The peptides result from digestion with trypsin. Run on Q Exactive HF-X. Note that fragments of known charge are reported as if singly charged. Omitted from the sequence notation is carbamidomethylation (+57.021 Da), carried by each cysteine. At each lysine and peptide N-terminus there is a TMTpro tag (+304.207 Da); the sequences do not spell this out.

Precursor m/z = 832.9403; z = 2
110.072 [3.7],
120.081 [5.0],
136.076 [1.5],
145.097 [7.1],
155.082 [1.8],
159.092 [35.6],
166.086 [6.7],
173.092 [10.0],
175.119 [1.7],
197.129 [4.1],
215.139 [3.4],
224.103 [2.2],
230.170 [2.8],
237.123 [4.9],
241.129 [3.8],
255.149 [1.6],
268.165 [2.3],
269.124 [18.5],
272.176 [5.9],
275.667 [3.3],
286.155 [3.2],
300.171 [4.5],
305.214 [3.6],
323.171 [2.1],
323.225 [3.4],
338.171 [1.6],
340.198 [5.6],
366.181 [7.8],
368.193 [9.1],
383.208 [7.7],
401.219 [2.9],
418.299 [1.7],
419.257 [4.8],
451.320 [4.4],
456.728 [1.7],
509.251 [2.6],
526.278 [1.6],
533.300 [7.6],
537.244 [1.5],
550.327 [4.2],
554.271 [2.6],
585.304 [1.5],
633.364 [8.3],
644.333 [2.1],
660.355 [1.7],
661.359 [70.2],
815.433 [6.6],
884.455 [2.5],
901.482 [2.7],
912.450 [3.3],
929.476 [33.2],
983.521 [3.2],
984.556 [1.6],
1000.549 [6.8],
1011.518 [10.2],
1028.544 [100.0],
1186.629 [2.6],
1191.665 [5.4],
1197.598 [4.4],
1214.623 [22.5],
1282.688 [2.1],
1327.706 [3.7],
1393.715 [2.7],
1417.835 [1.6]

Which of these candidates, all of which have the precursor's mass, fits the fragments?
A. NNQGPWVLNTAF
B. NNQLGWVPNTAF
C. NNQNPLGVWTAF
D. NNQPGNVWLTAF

D fits best. The b and y ion matches total 8 for A, 7 for B, 7 for C and 11 for D.

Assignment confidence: very strong, 99%
Peak identities:
m/z 166.086: y1
m/z 237.123: y2
m/z 338.171: y3
m/z 419.257: b1
m/z 533.300: b2
m/z 661.359: b3
m/z 815.433: b5
m/z 929.476: b6
m/z 1028.544: b7
m/z 1214.623: b8
m/z 1327.706: b9
m/z 644.333: b3-NH3
m/z 912.450: b6-NH3
m/z 1011.518: b7-NH3
m/z 1197.598: b8-NH3
m/z 633.364: a3
m/z 901.482: a6
m/z 1000.549: a7
m/z 1186.629: a8
m/z 145.097: internal TA-CO
m/z 155.082: internal PG
m/z 173.092: internal TA
m/z 197.129: internal LT-H2O
m/z 215.139: internal LT
m/z 269.124: internal PGN
m/z 272.176: internal WL-CO
m/z 286.155: internal VW
m/z 300.171: internal WL
m/z 368.193: internal PGNV
m/z 383.208: internal WLT-H2O
m/z 401.219: internal WLT
m/z 554.271: internal PGNVW
m/z 120.081: F immonium
m/z 159.092: W immonium
m/z 305.214: intact tag